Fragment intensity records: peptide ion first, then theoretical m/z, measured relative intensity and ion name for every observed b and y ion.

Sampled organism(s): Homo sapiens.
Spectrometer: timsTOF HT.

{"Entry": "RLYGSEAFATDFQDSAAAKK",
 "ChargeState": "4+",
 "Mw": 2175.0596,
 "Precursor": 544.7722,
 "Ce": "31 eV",
 "ms2": [[270.192, 305, "b(2)"], [275.208, 196, "y(2)"], [346.245, 222, "y(3)"], [409.722, 351, "y(8) 2+"], [417.282, 259, "y(4)"], [490.277, 435, "b(4)"], [498.251, 330, "b(9) 2+"], [540.770, 155, "y(10) 2+"], [575.351, 560, "y(6)"], [577.309, 426, "b(5)"], [591.293, 999, "y(11) 2+"], [626.812, 251, "y(12) 2+"], [690.378, 339, "y(7)"], [700.346, 251, "y(13) 2+"], [706.352, 752, "b(6)"], [777.389, 280, "b(7)"], [801.365, 163, "b(14) 2+"], [818.437, 272, "y(8)"], [965.505, 184, "y(9)"], [1080.532, 765, "y(10)"], [1181.580, 113, "y(11)"], [1252.617, 355, "y(12)"]]}

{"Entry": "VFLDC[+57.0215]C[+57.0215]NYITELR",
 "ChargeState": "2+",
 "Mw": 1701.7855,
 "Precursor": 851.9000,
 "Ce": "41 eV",
 "ms2": [[288.203, 445, "y(2)"], [360.228, 302, "b(3)"], [417.246, 582, "y(3)"], [475.255, 241, "b(4)"], [518.293, 999, "y(4)"], [631.377, 318, "y(5)"], [635.286, 324, "b(5)"], [794.441, 357, "y(6)"], [795.316, 461, "b(6)"], [908.484, 659, "y(7)"], [909.359, 445, "b(7)"], [1068.514, 357, "y(8)"], [1072.423, 269, "b(8)"], [1185.507, 274, "b(9)"], [1228.545, 774, "y(9)"], [1343.572, 357, "y(10)"], [1456.656, 379, "y(11)"]]}

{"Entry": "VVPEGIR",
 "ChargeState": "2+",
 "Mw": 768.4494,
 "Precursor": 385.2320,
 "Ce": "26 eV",
 "ms2": [[288.203, 91, "y(2)"], [345.224, 252, "y(3)"], [474.267, 647, "y(4)"], [571.320, 999, "y(5)"], [670.388, 111, "y(6)"]]}

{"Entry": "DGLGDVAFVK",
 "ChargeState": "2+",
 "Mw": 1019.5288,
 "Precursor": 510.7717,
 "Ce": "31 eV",
 "ms2": [[246.181, 199, "y(2)"], [286.140, 369, "b(3)"], [343.161, 948, "b(4)"], [458.188, 199, "b(5)"], [464.287, 369, "y(4)"], [563.355, 335, "y(5)"], [678.382, 272, "y(6)"], [735.404, 290, "y(7)"], [848.488, 999, "y(8)"], [905.509, 392, "y(9)"]]}